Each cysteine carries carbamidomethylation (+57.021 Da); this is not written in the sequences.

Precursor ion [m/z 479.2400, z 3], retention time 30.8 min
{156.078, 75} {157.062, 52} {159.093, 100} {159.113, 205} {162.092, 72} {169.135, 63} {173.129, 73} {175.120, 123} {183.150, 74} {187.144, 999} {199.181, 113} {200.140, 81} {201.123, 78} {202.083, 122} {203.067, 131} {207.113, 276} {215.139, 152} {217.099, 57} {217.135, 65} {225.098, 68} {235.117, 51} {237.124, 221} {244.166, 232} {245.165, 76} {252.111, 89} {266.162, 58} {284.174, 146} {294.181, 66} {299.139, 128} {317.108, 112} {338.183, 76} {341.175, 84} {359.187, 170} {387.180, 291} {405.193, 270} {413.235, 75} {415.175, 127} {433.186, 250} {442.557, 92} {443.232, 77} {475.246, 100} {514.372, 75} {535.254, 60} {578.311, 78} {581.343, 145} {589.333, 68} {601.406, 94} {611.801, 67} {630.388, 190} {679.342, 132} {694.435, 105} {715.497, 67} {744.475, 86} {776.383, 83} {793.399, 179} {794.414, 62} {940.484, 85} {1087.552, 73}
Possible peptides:
1. FSNFDMIHSLPK (0.90)
PTMs: none
Calculated monoisotopic mass: 1434.6966 Da
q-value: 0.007
Observed mass: 1434.698 Da
Order not fixed by the main ion series: F1-N3, H8-L10, P11-K12
Peak annotations:
* 207.113 = a2
* 217.099 = b2-H2O
* 244.166 = y2
* 413.235 = y7++
* 581.343 = y5
* 694.435 = y6
* 940.484 = y8
* 1087.552 = y9

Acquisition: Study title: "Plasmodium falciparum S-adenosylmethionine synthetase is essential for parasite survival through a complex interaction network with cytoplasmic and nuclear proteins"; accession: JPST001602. The sample: organism: Plasmodium falciparum; strain: NF54; extract: streptavidin pull-down of biotinylated proteins; method: nanoLC-MS/MS Orbitrap Exploris 480 DDA positive mode. Proteins were proteolysed with trypsin. The method of fragmentation was HCD.